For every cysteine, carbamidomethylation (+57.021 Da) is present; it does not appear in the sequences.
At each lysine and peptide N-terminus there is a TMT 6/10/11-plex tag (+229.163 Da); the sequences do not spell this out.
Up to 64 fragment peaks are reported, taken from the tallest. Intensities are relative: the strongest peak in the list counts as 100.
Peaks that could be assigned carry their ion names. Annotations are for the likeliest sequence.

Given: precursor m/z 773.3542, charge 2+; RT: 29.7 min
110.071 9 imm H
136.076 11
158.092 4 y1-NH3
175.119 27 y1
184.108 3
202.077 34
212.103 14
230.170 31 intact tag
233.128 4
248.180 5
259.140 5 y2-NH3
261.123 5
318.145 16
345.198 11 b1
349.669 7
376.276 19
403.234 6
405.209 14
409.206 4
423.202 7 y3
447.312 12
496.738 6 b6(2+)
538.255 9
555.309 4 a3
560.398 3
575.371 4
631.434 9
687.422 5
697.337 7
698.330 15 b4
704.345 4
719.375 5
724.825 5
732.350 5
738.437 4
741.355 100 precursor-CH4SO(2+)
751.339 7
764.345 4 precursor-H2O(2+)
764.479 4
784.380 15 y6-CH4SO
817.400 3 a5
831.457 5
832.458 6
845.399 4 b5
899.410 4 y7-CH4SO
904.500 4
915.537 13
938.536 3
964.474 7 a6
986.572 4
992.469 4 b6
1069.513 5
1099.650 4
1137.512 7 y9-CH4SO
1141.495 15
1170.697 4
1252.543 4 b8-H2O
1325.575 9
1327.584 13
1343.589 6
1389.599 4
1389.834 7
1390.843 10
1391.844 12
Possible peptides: {"DTHDFFMM(+15.99)TR": "75%", "DTHDFFM(+15.99)MTR": "25%"}

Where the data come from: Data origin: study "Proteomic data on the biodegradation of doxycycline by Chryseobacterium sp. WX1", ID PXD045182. Sample source (organism): Chryseobacterium sp. P567. Experimental condition: strain: WX1; material: cells; time: 24 h; medium: doxycycline degradation medium. Digestion was done with trypsin. MS2 spectra: HCD, acquired on Orbitrap Exploris 480.